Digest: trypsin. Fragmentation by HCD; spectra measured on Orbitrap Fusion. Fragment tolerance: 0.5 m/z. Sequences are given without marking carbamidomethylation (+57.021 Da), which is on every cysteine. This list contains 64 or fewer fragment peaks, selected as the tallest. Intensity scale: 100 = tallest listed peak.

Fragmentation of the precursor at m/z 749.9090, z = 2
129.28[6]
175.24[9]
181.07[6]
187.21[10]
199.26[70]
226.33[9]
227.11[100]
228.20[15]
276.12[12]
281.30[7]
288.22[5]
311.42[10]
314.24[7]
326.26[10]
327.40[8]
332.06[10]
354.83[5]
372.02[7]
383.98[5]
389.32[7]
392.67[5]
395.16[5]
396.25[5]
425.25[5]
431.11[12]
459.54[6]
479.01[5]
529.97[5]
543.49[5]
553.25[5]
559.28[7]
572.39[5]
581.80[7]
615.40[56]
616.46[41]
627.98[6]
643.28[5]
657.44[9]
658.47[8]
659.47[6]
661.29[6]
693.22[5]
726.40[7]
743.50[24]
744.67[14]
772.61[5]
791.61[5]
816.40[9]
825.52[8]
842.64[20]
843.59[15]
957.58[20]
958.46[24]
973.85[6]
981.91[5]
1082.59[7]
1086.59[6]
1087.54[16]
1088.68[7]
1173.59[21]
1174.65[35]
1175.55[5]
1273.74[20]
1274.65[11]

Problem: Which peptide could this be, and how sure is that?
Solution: LLVSEDVQPETLR
Confidence: very strong, 99%

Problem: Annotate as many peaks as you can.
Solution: 175.24 y1, 199.26 a2, 227.11 b2, 288.22 y2, 326.26 b3, 389.32 y3, 615.40 y5, 657.44 b6, 726.40 y6-NH3, 743.50 y6, 744.67 y6+i, 825.52 y7-NH3, 842.64 y7, 957.58 y8, 1082.59 a10, 1086.59 y9, 1173.59 y10